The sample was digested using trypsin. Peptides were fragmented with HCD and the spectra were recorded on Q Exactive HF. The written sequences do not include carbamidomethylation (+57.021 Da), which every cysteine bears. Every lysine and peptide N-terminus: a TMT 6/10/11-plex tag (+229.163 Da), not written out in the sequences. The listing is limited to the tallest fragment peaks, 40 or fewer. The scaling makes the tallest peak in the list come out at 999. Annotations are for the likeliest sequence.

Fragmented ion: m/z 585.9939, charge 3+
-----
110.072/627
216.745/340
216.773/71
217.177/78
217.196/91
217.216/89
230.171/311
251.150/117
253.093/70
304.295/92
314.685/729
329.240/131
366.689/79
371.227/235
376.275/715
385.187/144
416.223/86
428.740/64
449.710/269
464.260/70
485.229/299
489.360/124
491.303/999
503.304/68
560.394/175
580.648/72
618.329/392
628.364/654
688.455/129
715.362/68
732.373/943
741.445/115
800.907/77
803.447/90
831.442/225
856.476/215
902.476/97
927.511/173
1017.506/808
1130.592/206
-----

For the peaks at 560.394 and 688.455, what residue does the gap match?
The separation is 128.061, consistent with glutamine (Q) at residue mass 128.059.

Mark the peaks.
ion	m/z
y1	376.275
y2	489.360
y3	560.394
y4	688.455
b5^2	385.187
b6^2	449.710
b7^2	485.229
immonium H	110.072
whole tag	230.171

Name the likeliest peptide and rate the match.
DATHDEAVQALK
Match confidence: 99%
Probably mixed in: VSSDNVADLHDK (3+, m/z 586.65): y2 491.303, b3 503.304, b4 618.329, y3 628.364, b5 732.373, y4 741.445, b6 831.442, y5 856.476, b7 902.476, y6 927.511, b8 1017.506, b9 1130.592